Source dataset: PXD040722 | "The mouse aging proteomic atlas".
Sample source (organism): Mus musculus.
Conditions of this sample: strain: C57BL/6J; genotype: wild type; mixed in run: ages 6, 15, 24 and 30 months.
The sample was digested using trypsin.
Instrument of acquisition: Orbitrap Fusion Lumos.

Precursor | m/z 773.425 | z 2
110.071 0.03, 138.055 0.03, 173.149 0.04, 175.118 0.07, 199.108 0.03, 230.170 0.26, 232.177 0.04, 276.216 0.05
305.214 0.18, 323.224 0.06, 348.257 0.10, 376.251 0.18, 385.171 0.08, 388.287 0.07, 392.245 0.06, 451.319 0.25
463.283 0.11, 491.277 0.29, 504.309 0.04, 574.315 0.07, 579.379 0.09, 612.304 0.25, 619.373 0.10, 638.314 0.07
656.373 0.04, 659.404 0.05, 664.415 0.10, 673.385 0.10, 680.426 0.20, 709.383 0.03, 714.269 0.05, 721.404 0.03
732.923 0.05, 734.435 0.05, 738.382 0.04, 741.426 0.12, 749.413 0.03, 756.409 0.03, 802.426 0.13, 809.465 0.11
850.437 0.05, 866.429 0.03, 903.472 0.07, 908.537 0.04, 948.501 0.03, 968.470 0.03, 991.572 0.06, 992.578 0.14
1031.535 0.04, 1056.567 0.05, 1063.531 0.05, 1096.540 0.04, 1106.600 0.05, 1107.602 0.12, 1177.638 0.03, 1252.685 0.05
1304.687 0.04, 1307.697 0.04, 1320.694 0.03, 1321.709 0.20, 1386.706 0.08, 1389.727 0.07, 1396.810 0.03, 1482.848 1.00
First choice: [TMTpro]-ADM[Oxidation]VETQK[TMTpro]
Chance of being right: 99%
Close rivals: none
Modifications: a TMTpro tag on the N-terminus, oxidation on M3 and a TMTpro tag on K8
Chemical formula: C53[13C]14H114N12[15N]4O22S
From protein: Unconventional myosin-Va (Myo5c, E9Q1F5)
Species: Mus musculus
Observed mass: 1544.835 Da
Order not fixed by the main ion series: none
Labelled peaks: 451.319 (y1) | 579.379 (y2) | 680.426 (y3) | 809.465 (y4) | 908.537 (y5) | 376.251 (b1) | 491.277 (b2) | 638.314 (b3) | 866.429 (b5) | 991.572 (y6-CH4SO) | 1106.600 (y7-CH4SO) | 574.315 (b3-CH4SO) | 673.385 (b4-CH4SO) | 802.426 (b5-CH4SO) | 903.472 (b6-CH4SO) | 1031.535 (b7-CH4SO) | 348.257 (a1) | 463.283 (a2) | 741.426 (precursor-CH4SO²⁺) | 305.214 (intact tag)